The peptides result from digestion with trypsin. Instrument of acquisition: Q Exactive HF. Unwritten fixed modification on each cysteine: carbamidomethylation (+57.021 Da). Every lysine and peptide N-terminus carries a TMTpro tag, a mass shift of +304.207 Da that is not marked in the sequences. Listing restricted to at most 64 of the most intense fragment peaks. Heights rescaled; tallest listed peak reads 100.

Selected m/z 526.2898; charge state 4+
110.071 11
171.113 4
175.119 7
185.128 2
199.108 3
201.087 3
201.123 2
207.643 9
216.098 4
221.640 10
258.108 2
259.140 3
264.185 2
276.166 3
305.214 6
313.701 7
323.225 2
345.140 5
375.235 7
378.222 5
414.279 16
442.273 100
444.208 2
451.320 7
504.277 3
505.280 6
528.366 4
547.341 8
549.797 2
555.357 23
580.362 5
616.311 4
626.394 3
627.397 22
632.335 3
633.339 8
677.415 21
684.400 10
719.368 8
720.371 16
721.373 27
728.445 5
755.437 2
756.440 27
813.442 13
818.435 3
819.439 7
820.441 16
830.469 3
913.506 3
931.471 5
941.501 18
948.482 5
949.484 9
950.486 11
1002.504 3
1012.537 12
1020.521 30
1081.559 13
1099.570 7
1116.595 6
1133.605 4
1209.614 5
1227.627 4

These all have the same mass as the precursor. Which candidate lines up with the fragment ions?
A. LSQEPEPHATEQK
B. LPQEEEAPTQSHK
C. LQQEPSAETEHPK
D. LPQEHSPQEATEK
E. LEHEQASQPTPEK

Choose E, LEHEQASQPTPEK.

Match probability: 0.99
Peaks accounted for: 110.07: immonium H, 305.21: tag ion, 451.32: y1, 547.34: b2, 580.36: y2, 677.42: y3, 684.40: b3, 813.44: b4, 913.51: a5, 941.50: b5, 1012.54: b6, 1081.56: b7-H2O, 1099.57: b7, 1209.61: b8-H2O, 1227.63: b8
Looks chimeric with: HIAEVSQEVTR [z=3] - 175.12: y1, 276.17: y2, 375.24: y3, 504.28: y4, 555.36: b2, 626.39: b3, 632.34: y5, 719.37: y6, 755.44: b4, 818.44: y7